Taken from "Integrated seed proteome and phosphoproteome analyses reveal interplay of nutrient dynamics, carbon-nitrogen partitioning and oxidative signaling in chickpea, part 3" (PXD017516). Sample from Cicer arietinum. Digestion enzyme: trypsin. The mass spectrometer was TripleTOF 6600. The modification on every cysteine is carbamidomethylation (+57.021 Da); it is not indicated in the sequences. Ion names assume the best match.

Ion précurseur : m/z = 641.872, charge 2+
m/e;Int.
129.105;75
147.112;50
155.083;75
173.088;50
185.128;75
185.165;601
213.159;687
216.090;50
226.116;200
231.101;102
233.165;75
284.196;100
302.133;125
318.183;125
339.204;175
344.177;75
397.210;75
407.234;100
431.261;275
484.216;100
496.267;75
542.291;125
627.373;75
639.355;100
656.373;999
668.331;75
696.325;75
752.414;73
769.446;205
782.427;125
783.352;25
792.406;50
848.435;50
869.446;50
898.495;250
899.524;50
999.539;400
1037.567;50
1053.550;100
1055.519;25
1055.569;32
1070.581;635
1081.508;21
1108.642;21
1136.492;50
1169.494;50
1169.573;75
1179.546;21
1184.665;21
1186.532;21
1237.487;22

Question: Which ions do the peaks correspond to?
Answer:
147.112  y1
431.261  y4
656.373  y6
769.446  y7
898.495  y8
999.539  y9
1070.581  y10
213.159  b2
284.196  b3
627.373  b6
542.291  y5-NH3
1053.550  y10-NH3
496.267  b5-H2O
185.165  a2
185.128  LA internal
226.116  PQ internal
302.133  ATE internal
339.204  LPQ internal

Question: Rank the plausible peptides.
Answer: {"VLATELPQIGNK": "99%"}

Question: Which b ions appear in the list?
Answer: b2, b3 and b6.